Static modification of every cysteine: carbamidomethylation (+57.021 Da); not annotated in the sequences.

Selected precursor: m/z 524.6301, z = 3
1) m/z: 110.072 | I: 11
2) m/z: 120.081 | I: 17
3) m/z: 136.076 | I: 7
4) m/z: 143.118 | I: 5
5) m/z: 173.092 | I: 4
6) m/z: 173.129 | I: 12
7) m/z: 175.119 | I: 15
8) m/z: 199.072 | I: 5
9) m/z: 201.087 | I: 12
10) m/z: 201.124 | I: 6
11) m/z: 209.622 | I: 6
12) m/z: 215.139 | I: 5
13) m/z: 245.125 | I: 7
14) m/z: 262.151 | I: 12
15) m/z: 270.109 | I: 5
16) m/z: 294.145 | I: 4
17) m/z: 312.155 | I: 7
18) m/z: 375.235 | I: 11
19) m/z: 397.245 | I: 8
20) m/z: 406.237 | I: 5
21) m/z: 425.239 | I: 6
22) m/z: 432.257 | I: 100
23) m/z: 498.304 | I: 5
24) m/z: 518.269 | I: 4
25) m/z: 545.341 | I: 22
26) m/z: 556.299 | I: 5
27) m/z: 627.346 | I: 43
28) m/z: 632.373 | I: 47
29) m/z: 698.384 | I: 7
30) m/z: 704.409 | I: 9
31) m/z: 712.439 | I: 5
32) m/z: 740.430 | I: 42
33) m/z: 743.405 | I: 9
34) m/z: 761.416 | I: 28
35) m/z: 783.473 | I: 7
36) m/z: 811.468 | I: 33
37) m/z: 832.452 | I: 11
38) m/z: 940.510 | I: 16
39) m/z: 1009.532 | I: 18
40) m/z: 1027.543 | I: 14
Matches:
* LREVELAESLGLSR	near certain, 99%
Molecular formula: C67H118N20O23
Theoretical neutral mass: 1570.8679 Da
Backbone bonds with an ion: 10 of 13
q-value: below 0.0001
Source protein: Transcriptional regulator (H16_B1722, Q0K0G7)
Residues the ladder does not order: L1-V4
Fragment ions:
ion	m/z
y1+	175.119
y2+	262.151
y3+	375.235
y4+	432.257
y5+	545.341
y6+	632.373
y7+	761.416
y8+	832.452
b4+	498.304
b5+	627.346
b6+	740.430
b7+	811.468
b7++	406.237
b8+	940.510
b9+	1027.543
y2-NH3+	245.125
y7-H2O+	743.405
b9-H2O+	1009.532
a6+	712.439
a7+	783.473
int. AE-CO	173.092
int. SL-CO	173.129
int. AE	201.087
int. SL	201.124

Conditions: The sample derives from Cupriavidus necator H16. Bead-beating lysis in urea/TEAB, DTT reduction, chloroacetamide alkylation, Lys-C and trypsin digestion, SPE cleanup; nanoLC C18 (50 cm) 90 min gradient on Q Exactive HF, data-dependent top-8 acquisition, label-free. Sample conditions: strain: H16 (DSM 428); genome: GCA_000009285.2; material: whole cells; setting: chemostat steady state; medium: minimal medium, ammonium limitation (fructose carbon source); dilution rate: 0.25 per hour. Enzymatic digestion was performed using trypsin. Tandem mass spectra were obtained on Q Exactive HF by means of HCD fragmentation.